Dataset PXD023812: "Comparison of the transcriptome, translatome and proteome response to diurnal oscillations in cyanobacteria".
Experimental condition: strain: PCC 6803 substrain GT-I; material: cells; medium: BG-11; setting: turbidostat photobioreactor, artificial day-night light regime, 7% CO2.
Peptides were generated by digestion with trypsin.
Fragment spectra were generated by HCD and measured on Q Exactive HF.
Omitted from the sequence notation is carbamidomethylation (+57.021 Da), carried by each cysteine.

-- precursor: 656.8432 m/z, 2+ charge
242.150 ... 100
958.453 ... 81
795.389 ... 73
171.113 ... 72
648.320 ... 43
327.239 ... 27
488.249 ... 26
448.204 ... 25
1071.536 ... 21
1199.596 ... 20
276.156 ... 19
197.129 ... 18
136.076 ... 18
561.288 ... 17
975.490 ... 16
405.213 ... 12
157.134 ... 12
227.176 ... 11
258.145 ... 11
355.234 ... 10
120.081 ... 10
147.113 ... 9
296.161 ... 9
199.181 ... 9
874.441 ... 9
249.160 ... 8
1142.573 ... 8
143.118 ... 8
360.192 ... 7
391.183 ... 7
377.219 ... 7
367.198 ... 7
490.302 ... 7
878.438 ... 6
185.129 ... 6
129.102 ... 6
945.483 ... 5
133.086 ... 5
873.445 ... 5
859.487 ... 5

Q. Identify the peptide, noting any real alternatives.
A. LGALYFSLGDEK (confident, 99%)

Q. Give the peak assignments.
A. 120.08 -> Imm-F, 129.10 -> y1-H2O, 136.08 -> Imm-Y, 143.12 -> a2, 147.11 -> y1, 157.13 -> internal-AL-CO, 171.11 -> b2, 185.13 -> internal-AL, 242.15 -> b3, 258.15 -> y2-H2O, 276.16 -> y2, 327.24 -> a4, 355.23 -> b4, 391.18 -> y3, 405.21 -> internal-GALY, 448.20 -> y4, 561.29 -> y5, 648.32 -> y6, 795.39 -> y7, 958.45 -> y8, 1071.54 -> y9, 1142.57 -> y10, 1199.60 -> y11

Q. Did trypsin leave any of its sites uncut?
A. There are none.

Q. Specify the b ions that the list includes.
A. b2, b3 and b4.